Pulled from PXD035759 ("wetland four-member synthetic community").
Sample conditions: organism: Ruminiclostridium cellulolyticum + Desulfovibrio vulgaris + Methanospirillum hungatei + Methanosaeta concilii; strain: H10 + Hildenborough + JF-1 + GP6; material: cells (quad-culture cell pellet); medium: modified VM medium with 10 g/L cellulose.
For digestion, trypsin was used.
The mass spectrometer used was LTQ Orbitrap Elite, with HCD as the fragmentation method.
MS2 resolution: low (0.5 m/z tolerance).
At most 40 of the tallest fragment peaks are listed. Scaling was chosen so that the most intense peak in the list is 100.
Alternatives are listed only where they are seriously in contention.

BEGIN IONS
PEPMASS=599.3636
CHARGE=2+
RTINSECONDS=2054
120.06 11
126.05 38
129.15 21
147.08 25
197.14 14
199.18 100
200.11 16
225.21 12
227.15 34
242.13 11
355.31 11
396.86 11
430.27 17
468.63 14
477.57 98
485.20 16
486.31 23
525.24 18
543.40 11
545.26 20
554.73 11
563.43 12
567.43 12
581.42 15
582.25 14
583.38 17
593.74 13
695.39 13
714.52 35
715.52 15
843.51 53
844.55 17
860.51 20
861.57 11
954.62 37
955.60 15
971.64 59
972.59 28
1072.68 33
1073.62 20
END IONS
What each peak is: 147.08 -> y(1) +K | 430.27 -> y(4) +GLI | 543.40 -> y(5) +L | 714.52 -> y(7) +GN | 843.51 -> y(8) +E | 971.64 -> y(9) +Q | 486.31 -> y(9) 2+ | 227.15 -> b(2) +LI | 129.15 -> y(1)-H2O | 242.13 -> y(2)-H2O | 199.18 -> a(2) | 355.31 -> b(3) or y(3)-H2O | 715.52 -> y(7) isotope | 844.55 -> y(8) isotope | 972.59 -> y(9) isotope
What it could be: {"LIQEGNLGLIK": "near certain"}
Modified residues: none
Chemical formula: C54H96N14O16
Calculated monoisotopic mass: 1196.7129 Da
Precursor mass error: -0.2 ppm
Intensity explained: 47%
Cleavages seen: 6 of 10
Protein: RNA polymerase sigma factor SigA (sigA, B8I6N1)
Taxon: Ruminiclostridium cellulolyticum
Observed mass: 1196.713 Da